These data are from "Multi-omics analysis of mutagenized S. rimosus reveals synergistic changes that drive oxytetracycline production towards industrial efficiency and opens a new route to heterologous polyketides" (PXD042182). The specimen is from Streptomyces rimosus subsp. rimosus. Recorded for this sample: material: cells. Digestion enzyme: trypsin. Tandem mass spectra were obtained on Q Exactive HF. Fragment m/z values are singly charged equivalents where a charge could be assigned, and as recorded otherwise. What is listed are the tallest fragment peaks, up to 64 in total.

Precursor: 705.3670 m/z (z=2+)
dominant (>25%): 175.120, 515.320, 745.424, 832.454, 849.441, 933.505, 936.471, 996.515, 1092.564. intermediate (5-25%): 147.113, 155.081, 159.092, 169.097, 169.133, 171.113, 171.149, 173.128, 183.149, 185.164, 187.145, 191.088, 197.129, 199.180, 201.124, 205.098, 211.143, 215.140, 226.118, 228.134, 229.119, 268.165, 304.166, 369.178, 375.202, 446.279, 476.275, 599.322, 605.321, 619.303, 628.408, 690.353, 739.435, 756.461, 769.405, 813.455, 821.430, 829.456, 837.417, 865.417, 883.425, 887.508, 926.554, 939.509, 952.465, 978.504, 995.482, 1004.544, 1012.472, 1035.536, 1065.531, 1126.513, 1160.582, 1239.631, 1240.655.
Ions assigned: [(147.113, "y1"), (476.275, "y4"), (605.321, "y5"), (849.441, "y7"), (936.471, "y8"), (1035.536, "y9"), (1092.564, "y10"), (1239.631, "y11"), (171.113, "b2"), (375.202, "b4"), (304.166, "internal FGV")]
Matches: {"GIFGVSPFETIDK": 0.99}
Elemental formula: C66H100N14O20 | Theoretical neutral mass: 1408.7238 Da | Precursor mass error: -3.1 ppm | Share of listed intensity explained: 27% | Cleavages seen: 8 of 12 | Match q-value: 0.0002 | Observed mass: 1408.719 Da | Order not shown by the fragments: G1-I2, P7-F8, T10-D12